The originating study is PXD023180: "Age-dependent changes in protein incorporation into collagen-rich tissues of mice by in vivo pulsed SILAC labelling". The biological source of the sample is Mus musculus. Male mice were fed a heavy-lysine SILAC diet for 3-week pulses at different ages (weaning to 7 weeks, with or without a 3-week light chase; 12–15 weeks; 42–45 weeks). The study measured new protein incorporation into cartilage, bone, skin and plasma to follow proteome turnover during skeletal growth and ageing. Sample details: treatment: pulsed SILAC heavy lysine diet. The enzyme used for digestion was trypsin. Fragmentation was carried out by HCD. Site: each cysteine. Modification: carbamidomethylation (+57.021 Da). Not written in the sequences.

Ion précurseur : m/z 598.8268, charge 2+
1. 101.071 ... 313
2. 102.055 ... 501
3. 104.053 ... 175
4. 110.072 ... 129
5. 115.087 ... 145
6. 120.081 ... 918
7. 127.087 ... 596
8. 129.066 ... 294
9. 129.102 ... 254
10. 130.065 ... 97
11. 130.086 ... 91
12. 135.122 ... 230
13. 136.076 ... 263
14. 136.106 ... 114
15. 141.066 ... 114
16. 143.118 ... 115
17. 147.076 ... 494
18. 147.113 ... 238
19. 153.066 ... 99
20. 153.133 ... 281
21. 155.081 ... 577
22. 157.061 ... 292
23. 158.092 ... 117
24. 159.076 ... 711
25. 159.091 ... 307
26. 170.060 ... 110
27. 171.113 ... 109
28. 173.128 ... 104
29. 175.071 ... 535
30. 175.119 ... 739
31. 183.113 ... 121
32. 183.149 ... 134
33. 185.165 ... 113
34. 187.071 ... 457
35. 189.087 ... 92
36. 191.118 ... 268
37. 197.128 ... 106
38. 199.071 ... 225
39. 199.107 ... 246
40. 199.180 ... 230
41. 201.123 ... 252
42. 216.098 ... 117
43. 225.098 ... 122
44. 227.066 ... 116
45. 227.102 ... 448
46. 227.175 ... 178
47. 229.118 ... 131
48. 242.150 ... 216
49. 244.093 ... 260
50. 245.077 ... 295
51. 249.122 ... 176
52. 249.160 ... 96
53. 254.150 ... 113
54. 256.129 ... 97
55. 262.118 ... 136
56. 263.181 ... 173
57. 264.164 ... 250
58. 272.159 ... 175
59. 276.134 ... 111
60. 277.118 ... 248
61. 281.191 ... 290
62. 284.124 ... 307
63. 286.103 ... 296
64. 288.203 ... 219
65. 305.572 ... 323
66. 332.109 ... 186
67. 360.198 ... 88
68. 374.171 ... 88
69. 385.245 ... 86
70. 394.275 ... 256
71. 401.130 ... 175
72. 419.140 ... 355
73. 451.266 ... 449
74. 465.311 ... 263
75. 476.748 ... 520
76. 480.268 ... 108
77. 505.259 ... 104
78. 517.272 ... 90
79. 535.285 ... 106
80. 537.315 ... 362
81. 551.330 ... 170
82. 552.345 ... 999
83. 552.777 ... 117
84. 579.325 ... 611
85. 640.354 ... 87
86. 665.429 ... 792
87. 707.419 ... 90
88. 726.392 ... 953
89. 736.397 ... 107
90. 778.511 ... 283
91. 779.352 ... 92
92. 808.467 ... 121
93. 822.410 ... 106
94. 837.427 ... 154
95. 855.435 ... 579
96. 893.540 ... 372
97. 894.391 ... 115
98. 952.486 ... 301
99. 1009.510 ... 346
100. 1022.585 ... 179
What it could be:
1. SSEDLLSALQK[Label:13C(6)] [0.99]
Modifications: a heavy SILAC label on K11
Matched intensity: 31%
Cleavages seen: 9 of 10
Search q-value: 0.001
From protein: Unconventional myosin-VI (Myo6, Q64331)
Protein positions: 905-915
Order not shown by the fragments: none
Peak labels: 101.071 -> Imm-Q, 102.055 -> Imm-E, 135.122 -> y1-H2O, 136.106 -> y1-NH3, 147.076 -> a2, 153.133 -> y1, 157.061 -> b2-H2O, 175.071 -> b2, 254.150 -> int LSA-H2O, 263.181 -> y2-H2O, 264.164 -> y2-NH3, 272.159 -> int LSA, 281.191 -> y2, 286.103 -> b3-H2O, 332.109 -> int SED, 385.245 -> int LLSA, 394.275 -> y3, 401.130 -> b4-H2O, 419.140 -> b4, 465.311 -> y4, 552.345 -> y5, 665.429 -> y6, 778.511 -> y7, 893.540 -> y8, 1022.585 -> y9